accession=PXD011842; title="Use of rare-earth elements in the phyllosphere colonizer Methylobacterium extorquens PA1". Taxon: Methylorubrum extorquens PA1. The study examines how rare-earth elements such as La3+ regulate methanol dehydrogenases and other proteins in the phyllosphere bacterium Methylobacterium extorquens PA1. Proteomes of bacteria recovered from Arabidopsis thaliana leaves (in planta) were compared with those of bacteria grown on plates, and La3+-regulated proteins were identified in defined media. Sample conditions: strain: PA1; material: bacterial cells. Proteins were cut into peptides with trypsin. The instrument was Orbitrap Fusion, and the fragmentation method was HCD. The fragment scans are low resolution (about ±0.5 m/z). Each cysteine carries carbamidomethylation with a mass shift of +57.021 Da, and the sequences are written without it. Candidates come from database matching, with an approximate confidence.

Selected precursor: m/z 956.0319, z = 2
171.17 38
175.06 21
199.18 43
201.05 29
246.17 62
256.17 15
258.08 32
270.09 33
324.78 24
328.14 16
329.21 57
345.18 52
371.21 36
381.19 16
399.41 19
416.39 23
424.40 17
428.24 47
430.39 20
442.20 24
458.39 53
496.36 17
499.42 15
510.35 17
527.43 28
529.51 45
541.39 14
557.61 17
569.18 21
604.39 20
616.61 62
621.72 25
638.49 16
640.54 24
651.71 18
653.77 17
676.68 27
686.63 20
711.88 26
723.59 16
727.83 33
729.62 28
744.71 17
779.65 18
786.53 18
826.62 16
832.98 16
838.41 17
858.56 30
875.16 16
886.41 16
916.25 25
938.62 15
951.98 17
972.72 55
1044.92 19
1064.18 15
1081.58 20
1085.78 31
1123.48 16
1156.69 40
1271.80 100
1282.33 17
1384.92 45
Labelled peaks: 175.06 [y1], 246.17 [y2], 345.18 [y3], 458.39 [y4], 529.51 [y5], 616.61 [y6], 729.62 [y7], 858.56 [y8], 972.72 [y9], 1085.78 [y10], 1156.69 [y11], 1271.80 [y12], 1384.92 [y13], 199.18 [b2], 270.09 [b3], 399.41 [b4], 527.43 [b5], 640.54 [b6], 826.62 [b8], 381.19 [b4-H2O], 510.35 [b5-NH3], 171.17 [a2], 499.42 [a5]
Putative IDs:
  VVAEQIDALNELSALVAR, probability 99%
Mods: none; Precursor mass error: +1.0 ppm; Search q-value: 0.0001; Observed mass: 1910.049 Da; Order taken from the database: none